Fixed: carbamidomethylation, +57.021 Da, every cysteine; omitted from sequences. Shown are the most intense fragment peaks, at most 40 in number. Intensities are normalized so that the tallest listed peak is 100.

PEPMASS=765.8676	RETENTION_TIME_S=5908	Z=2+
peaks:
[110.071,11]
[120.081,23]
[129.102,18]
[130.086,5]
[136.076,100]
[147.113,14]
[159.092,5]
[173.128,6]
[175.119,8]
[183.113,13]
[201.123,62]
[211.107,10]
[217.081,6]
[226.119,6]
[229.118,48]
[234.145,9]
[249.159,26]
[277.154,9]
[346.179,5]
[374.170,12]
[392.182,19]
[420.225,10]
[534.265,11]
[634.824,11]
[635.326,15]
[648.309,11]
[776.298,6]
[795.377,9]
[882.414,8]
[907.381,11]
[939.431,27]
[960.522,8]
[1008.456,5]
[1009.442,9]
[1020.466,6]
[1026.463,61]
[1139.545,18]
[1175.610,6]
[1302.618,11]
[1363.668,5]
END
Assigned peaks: immonium F (120.081) | y1-H2O (129.102) | y1-NH3 (130.086) | immonium Y (136.076) | y1 (147.113) | immonium W (159.092) | a2 (201.123) | b2-H2O (211.107) | b2 (229.118) | y2 (234.145) | internal-YL-CO (249.159) | internal-YL (277.154) | b3-H2O (374.170) | b3 (392.182) | y3 (420.225) | y4 (534.265) | y5 (648.309) | y6 (795.377) | y7 (882.414) | y8 (939.431) | y9-H2O (1008.456) | y9-NH3 (1009.442) | y9 (1026.463) | y10 (1139.545) | y11 (1302.618)
Ranking:
1. EVYLSGSFNNWSK	very strong, 99%
Explained intensity: 82%
Protein's organism: Mus musculus

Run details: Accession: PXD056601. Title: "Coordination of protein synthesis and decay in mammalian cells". Sample species: Mus musculus. FASP digestion (TCEP reduction, iodoacetamide alkylation, trypsin/LysC), C18 StageTip desalting; nanoLC on 50 cm C18 column, 150 min gradient, Orbitrap Exploris 480, data-dependent HCD acquisition, label-free quantification. The protease used was trypsin. MS instrument: Orbitrap Exploris 480 | fragmentation: HCD.